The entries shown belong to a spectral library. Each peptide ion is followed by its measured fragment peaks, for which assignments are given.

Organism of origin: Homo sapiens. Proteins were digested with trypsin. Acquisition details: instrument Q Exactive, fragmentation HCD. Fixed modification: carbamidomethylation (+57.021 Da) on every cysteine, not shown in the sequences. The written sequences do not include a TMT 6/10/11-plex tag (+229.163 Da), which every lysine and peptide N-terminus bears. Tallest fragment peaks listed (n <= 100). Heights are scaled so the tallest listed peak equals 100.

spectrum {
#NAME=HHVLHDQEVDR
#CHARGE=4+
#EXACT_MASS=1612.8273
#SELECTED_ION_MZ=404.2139
100.7790 | 4,
110.0712 | 60 = H immonium,
112.8382 | 5,
114.5388 | 4,
116.0928 | 5,
132.3311 | 6,
145.0742 | 5,
149.7579 | 6,
149.7696 | 10,
149.7772 | 16,
149.7816 | 19,
149.7859 | 14,
149.7898 | 6,
149.7937 | 10,
149.7976 | 8,
150.3525 | 6,
154.5176 | 5,
154.6774 | 6,
158.9842 | 6,
167.5877 | 7,
169.3822 | 5,
169.5196 | 6,
170.1209 | 9,
175.1189 | 25 = y1,
178.1888 | 100,
178.1938 | 9,
199.4823 | 6,
209.6145 | 7,
226.1023 | 6,
230.1704 | 37 = whole tag,
251.1505 | 9,
252.6477 | 9 = b2²⁺,
253.0933 | 10,
262.8318 | 7,
264.5016 | 6,
273.1194 | 10 = y2-NH3,
275.8389 | 7,
290.1459 | 15 = y2,
302.1819 | 10 = b3²⁺,
339.2352 | 8 = a1,
367.2297 | 26 = b1,
389.2152 | 15 = y3,
426.9189 | 7,
500.2475 | 9 = y4-H2O,
504.2886 | 29 = b2,
518.2581 | 9 = y4,
552.1834 | 8,
603.3580 | 6 = b3,
695.9028 | 8,
761.3472 | 7 = y6,
811.1290 | 7,
853.6917 | 8,
1203.0515 | 8
}
Confidence: 99%